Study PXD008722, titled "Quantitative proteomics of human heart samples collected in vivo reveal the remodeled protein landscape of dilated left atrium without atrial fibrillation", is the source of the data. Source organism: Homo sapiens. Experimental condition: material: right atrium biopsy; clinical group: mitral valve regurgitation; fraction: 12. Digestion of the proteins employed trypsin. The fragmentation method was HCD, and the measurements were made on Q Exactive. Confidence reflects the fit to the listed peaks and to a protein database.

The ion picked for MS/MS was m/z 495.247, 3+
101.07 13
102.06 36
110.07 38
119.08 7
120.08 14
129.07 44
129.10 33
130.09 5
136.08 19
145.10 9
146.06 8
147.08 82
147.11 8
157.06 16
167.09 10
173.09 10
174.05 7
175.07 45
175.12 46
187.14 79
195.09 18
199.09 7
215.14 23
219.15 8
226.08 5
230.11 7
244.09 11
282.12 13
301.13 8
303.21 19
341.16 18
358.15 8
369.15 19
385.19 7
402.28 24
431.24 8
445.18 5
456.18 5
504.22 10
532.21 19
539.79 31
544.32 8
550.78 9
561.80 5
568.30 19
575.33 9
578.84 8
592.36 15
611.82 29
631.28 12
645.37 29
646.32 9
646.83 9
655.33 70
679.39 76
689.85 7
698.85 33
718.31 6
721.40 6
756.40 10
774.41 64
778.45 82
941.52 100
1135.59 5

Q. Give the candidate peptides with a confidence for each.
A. SSSSGHYVSW(kyn)VKR
Estimated probability: 90%

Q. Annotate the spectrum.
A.
y1 175.12
y2 303.21
y3 402.28
y4 592.36
y5 679.39
y6 778.45
y7 941.52
y8^2 539.79
y9 1135.59
y9^2 568.30
y10^2 611.82
y11^2 655.33
y12^2 698.85
b2 175.07
y4-17 575.33
y12-18^2 689.85
b2-18 157.06
b3-18 244.09
a2 147.08
GH-28 internal 167.09
GH internal 195.09
SGH internal 282.12
HY internal 301.13
GHY internal 358.15
SSGH internal 369.15
SGHY internal 445.18
imm. H 110.07
imm. Y 136.08

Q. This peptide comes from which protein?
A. Ubiquitin carboxyl-terminal hydrolase 14 (USP14, P54578), residues 430 to 442.

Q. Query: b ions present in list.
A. b2.

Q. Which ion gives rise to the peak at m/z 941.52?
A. You are looking at y7 at m/z 941.52, which corresponds to the last 7 residues (YVSWVKR), charge 1+.